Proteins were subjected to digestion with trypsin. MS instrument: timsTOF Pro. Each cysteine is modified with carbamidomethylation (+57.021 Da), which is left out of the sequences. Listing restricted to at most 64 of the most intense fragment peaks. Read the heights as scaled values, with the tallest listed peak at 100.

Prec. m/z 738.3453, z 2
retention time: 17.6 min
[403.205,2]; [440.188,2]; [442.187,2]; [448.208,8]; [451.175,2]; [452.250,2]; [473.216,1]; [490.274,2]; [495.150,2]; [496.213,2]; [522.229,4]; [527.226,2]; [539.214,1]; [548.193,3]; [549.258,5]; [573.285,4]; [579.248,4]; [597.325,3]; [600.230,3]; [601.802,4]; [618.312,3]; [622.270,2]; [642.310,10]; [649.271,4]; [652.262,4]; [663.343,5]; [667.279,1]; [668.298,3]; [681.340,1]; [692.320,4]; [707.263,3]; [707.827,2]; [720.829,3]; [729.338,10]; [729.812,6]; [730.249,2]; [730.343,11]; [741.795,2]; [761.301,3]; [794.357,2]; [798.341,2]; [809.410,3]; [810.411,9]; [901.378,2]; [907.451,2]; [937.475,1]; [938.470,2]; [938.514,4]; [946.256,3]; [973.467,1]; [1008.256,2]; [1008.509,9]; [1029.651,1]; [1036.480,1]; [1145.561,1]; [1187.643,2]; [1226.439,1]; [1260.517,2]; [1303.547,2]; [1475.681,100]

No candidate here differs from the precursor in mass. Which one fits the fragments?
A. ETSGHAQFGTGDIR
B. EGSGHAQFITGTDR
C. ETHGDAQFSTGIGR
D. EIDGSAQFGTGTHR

B

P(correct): 0.99
Labelled peaks:
* 448.208 = y4
* 549.258 = y5
* 809.410 = y7
* 937.475 = y8
* 1008.509 = y9
* 1145.561 = y10
* 573.285 = y10(2+)
* 601.802 = y11(2+)
* 539.214 = b6
* 667.279 = b7
* 649.271 = b7-18
* 729.338 = prec-18(2+)
* 1475.681 = prec